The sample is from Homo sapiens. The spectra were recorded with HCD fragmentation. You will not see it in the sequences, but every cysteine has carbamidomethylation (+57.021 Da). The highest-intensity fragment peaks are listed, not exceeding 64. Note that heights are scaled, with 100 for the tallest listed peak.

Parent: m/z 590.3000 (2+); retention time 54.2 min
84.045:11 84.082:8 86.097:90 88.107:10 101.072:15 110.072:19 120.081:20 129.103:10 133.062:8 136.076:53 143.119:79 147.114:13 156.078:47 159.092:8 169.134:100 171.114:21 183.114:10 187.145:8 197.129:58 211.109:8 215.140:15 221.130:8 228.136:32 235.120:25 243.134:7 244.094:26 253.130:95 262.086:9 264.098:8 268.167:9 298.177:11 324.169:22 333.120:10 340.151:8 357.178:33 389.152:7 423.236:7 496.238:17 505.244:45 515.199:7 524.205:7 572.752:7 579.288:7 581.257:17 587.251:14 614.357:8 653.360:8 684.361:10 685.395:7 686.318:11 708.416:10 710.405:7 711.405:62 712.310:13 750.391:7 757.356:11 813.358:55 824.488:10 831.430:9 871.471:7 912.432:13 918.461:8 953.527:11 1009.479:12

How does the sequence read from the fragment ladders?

A neutral mass of 1178.585 Da follows from the precursor at m/z 590.3000 with charge 2+.

y ladder, read from the C-terminal end, beginning with water plus a proton (19.018):
y1 156.078: +137.060 = H
y2 253.130: +97.052 = P
y3 324.169: +71.039 = A
y4 423.236: +99.067 = V
y6 712.310: +289.074 = a gap that fits C(+57.02) + E (order open)
y7 813.358: +101.048 = T
y8 912.432: +99.074 = V
y9 1009.479: +97.047 = P
From the end of the y ladder to the whole peptide (MH+): 170.11 = a gap that fits A + V, or G + L/I (order open)

b series | from N-terminus | start H+ (1.007):
b2 171.114: +170.107 = a gap that fits A + V, or G + L/I (order open)
b3 268.167: +97.053 = P
b(n) 757.356: +489.189 = a gap, left open

Sequence with mass gaps: [170.107 Da]PVT[289.074 Da]VAPH.

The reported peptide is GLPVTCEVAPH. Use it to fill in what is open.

The gap of 170.107 is GL, calculated 170.106.
The gap of 289.074 is C[+57.0215]E, calculated 289.073.
The whole peptide comes to 1178.575 Da, against 1178.585 measured.

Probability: 99%
Annotation: Imm-E-H2O at 84.045, Imm-L/I at 86.097, Imm-H at 110.072, a2 at 143.119, y1 at 156.078, int(PV-CO) at 169.134, b2 at 171.114, int(PV) at 197.129, y2-H2O at 235.120, y2 at 253.130, int(TC) at 262.086, b3 at 268.167, int(PVT) at 298.177, y3 at 324.169, int(CEV) at 389.152, y4 at 423.236, y9-H2O²⁺ at 496.238, y9²⁺ at 505.244, int(PVTCE) at 587.251, int(PVTCEV) at 686.318, y6 at 712.310, b7 at 757.356, y7 at 813.358, y8 at 912.432, y9 at 1009.479